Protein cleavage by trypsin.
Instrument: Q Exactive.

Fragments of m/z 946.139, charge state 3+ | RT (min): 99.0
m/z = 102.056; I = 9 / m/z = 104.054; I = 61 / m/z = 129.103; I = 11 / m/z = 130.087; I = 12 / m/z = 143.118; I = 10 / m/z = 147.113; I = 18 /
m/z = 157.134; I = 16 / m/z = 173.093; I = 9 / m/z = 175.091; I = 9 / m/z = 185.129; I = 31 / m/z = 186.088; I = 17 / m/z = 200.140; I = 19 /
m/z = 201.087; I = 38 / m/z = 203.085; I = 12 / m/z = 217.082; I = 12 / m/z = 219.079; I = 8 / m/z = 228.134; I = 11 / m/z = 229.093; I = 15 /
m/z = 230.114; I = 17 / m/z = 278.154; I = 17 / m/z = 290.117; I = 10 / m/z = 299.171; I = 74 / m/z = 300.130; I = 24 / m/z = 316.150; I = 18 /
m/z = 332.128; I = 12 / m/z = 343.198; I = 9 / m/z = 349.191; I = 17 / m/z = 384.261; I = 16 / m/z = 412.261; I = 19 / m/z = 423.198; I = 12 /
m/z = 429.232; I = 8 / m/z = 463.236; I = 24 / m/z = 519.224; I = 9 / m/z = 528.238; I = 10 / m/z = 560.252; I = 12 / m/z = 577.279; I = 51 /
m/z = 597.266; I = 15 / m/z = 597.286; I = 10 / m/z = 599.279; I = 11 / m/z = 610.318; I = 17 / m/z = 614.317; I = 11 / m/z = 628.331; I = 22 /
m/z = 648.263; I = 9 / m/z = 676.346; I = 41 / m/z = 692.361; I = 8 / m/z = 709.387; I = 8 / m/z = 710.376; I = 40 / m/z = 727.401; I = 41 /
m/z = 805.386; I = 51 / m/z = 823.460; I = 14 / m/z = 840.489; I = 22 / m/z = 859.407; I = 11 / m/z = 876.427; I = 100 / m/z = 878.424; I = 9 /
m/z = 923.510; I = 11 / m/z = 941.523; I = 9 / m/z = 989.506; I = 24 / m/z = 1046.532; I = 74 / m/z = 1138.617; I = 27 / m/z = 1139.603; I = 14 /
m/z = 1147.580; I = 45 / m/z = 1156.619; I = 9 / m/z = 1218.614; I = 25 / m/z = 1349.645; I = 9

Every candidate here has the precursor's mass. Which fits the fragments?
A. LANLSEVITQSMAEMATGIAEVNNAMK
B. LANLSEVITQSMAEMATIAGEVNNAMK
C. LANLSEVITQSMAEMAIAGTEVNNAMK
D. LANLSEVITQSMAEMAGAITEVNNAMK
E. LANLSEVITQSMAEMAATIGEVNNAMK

Candidate A. Matches among the b and y ions: 21 for A, 19 for B, 18 for C, 18 for D and 18 for E.

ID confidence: confident, 99%
Annotated peaks: {"y1": 147.113, "y2": 278.154, "y3": 349.191, "y4": 463.236, "y5": 577.279, "y6": 676.346, "y7": 805.386, "y8": 876.427, "y9": 989.506, "y10": 1046.532, "y11": 1147.580, "y12": 1218.614, "y13": 1349.645, "b2": 185.129, "b3": 299.171, "b4": 412.261, "b6": 628.331, "b7": 727.401, "b8": 840.489, "b9": 941.523, "b11": 1156.619, "y1-H2O": 129.103, "y1-NH3": 130.087, "y5-NH3": 560.252, "y8-NH3": 859.407, "b6-H2O": 610.318, "b7-H2O": 709.387, "b7-NH3": 710.376, "b8-NH3": 823.460, "b9-H2O": 923.510, "b11-H2O": 1138.617, "b11-NH3": 1139.603, "a2": 157.134, "a4": 384.261, "int. AT": 173.093, "int. MA-CO": 175.091, "int. AN": 186.088, "int. NL-CO": 200.140, "int. AE": 201.087, "int. MA": 203.085, "int. SE": 217.082, "int. SM": 219.079, "int. NL": 228.134, "int. NN": 229.093, "int. TQ": 230.114, "int. SMA": 290.117, "int. NNA": 300.130, "int. SEV": 316.150, "int. MAE": 332.128, "int. ITQ": 343.198, "int. LSEV": 429.232, "imm. E": 102.056, "imm. M": 104.054}